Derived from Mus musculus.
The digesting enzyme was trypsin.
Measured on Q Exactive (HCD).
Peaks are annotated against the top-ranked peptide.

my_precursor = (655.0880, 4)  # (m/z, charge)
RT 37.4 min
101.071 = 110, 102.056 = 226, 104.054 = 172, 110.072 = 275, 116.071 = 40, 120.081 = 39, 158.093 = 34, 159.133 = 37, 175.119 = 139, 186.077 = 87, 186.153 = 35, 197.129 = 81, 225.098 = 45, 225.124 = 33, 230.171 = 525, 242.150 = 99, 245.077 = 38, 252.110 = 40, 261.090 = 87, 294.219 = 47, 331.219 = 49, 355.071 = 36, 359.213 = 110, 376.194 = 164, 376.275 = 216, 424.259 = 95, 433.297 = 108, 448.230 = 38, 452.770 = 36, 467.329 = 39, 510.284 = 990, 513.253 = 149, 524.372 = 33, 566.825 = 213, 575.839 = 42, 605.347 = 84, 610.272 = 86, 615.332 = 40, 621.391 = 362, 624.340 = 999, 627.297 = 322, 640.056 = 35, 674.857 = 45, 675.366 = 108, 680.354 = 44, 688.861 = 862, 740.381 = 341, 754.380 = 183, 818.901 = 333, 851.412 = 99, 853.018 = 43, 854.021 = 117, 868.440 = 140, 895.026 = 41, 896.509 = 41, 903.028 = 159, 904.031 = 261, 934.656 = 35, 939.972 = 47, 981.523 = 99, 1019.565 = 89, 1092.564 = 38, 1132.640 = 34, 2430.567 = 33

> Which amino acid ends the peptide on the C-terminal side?
R (arginine).

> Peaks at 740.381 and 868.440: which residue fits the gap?
Observed 128.059, residue mass 128.059, matched to glutamine (Q).

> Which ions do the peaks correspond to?
y_1 +R at 175.119, y_3 +SN at 376.194, y_4 +H at 513.253, y_5 +N at 627.297, y_6 +L at 740.381, y_7 +Q at 868.440, y_8 +I at 981.523, b_1^2 +(tmt)-K(tmt) at 294.219, b_3^2 +ME at 424.259, b_4^2 +G at 452.770, b_5 +D at 1019.565, b_5^2 at 510.284, b_6 +L at 1132.640, b_6^2 at 566.825, b_7^2 +N(deam) at 624.340, b_8^2 +E at 688.861, b_9^2 +M at 754.380, b_10^2 +E at 818.901, y_1-NH3 at 158.093, y_5-NH3 at 610.272, y_7-NH3 at 851.412, y_9-H2O at 1092.564, b_7-H2O^2 at 615.332, b_8-NH3^2 at 680.354, internal HS at 225.098, internal IQ at 242.150, internal N(deam)E at 245.077, internal NH at 252.110, internal ME at 261.090, immonium Q at 101.071, immonium E at 102.056, immonium M at 104.054, immonium H at 110.072, intact tag at 230.171

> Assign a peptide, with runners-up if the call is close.
(tmt)-K(tmt)MEGDLN(deam)EMEIQLNHSNR (confidence 99%)

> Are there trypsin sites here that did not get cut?
Yes: after K1 (1 in all).